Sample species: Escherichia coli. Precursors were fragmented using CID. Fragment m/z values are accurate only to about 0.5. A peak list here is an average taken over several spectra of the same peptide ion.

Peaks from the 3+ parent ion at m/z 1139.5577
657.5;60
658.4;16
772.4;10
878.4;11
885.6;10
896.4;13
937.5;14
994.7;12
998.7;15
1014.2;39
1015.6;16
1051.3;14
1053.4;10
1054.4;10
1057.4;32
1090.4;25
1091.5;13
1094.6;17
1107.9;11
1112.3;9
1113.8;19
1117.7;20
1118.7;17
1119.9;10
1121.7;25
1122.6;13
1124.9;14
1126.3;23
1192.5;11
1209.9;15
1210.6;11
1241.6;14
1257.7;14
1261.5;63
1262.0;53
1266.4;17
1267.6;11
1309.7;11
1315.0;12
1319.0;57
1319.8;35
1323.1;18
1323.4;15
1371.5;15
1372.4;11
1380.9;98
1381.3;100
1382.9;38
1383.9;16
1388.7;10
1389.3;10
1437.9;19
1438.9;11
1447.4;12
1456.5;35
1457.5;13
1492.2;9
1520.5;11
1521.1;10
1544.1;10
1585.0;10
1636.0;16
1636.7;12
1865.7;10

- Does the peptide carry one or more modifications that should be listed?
  No, none.

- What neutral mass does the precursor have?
  Using (m/z − 1.00728) × 3, the mass is 3415.651 Da.

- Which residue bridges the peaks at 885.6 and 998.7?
  The separation is 113.1, consistent with leucine or isoleucine (L/I) at residue mass 113.1.

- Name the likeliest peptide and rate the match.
  FTEGAFKDWGYQLAREEFGGELIDGGPWLK, probability 0.99

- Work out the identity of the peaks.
  657.5 is y6, 772.4 is y7, 885.6 is y8, 998.7 is y9, 1241.6 is y12, 1388.7 is y13, 937.5 is y17^2, 1261.5 is y22^2, 1319.0 is y23^2, 1382.9 is y24^2, 1456.5 is y25^2, 1492.2 is y26^2, 1520.5 is y27^2, 1014.2 is y27^3, 1585.0 is y28^2, 896.4 is b8, 1323.1 is b23^2, 1380.9 is b24^2, 1437.9 is b26^2, 1053.4 is b28^3, 1636.0 is b29^2, 1447.4 is y25-H2O^2, 878.4 is b8-H2O, 1257.7 is b22-H2O^2, 658.4 is y6 isotope

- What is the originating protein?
  Isocitrate dehydrogenase [NADP] (icd, P08200), residues 236 to 265.

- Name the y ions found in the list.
  y6, y7, y8, y9, y12, y13, y17, y22, y23, y24, y25, y26, y27 and y28.

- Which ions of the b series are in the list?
  b8, b23, b24, b26, b28 and b29.